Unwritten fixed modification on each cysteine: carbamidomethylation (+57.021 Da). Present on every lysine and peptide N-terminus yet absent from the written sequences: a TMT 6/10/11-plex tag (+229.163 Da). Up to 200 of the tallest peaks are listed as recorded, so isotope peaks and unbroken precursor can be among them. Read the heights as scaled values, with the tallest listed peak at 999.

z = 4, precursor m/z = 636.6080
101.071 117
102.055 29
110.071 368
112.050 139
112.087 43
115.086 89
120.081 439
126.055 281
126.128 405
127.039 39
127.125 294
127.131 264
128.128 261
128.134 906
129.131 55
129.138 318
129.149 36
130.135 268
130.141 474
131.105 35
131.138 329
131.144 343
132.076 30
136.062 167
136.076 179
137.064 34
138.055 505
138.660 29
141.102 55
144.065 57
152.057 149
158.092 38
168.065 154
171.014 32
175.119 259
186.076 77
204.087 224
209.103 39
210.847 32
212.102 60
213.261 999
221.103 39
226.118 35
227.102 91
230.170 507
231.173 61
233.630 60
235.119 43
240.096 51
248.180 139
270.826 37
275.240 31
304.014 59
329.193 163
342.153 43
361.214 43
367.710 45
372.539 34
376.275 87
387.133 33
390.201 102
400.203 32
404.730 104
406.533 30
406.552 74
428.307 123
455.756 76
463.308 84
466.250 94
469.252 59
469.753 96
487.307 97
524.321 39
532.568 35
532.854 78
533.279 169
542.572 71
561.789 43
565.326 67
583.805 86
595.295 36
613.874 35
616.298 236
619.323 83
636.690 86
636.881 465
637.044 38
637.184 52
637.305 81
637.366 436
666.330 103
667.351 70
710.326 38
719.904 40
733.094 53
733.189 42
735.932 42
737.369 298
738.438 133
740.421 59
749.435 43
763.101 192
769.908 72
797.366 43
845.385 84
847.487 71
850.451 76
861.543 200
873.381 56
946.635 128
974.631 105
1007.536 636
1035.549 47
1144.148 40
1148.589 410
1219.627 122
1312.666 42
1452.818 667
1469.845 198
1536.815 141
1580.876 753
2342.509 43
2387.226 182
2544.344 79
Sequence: INKLHSEGDQLLAAEHPGR 99%
Mass error: +0.3 ppm; Backbone bonds with an ion: 10 of 18; Observed mass: 2542.403 Da
Annotation: y1 (175.119); y3 (329.193); y4 (466.250); y4^2 (233.630); y5 (595.295); y6 (666.330); y7 (737.369); y8 (850.451); b5^2 (532.854); b9 (1452.818); b10 (1580.876); b11^2 (847.487); b11^3 (565.326); y1-NH3 (158.092); y17-NH3^2 (1035.549); imm. Q (101.071); imm. E (102.055); imm. H (110.071); imm. R-NH3 (112.087); whole tag (230.170); reporter ion (126.128); reporter ion (127.125); reporter ion (127.131); reporter ion (128.128); reporter ion (128.134); reporter ion (129.131); reporter ion (129.138); reporter ion (130.135); reporter ion (130.141); reporter ion (131.138); reporter ion (131.144); whole tag 13C (231.173)

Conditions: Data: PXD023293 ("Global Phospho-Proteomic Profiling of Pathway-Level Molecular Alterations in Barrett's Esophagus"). The sample analysed here came from Homo sapiens. Sample conditions: material: esophageal biopsy; multiplexed: Barrett's esophagus, paired adjacent normal and non-Barrett's control biopsies. Enzyme used for proteolysis: trypsin. Acquired on Q Exactive HF-X. Charge deconvolution was applied to those fragments whose charge was readable.